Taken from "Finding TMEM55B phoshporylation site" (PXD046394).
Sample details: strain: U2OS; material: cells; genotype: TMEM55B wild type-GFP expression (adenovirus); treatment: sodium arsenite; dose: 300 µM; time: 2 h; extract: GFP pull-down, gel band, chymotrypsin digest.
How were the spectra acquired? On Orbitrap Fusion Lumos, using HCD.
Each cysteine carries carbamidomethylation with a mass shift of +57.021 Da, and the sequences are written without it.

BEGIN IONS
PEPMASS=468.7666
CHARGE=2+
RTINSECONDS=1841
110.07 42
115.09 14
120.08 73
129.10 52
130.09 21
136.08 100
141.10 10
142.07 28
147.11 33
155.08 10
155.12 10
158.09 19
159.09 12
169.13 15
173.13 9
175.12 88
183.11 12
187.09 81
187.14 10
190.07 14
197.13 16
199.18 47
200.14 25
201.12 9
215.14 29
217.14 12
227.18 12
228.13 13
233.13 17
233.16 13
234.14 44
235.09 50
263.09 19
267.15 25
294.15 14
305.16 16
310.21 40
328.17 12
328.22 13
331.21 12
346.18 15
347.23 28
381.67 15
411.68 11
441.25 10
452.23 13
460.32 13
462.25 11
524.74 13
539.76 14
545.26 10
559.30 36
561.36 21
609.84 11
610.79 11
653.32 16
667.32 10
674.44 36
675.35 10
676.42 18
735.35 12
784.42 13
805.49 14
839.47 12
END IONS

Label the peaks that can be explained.
y1 +K = 147.11, y2 +S = 234.14, y3 +I = 347.23, y4 +L = 460.32, y5 +T = 561.36, y6 +L = 674.44, y7 +M = 805.49, b2 +MM = 263.09, y1-H2O = 129.10, y1-NH3 = 130.09, a2 = 235.09

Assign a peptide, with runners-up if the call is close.
* MMLTLISK, very high, 99%

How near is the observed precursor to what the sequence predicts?
Calculated m/z 468.7665 implies an error of +0.3 ppm.

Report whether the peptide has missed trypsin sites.
None present.

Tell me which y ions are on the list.
y1, y2, y3, y4, y5, y6 and y7.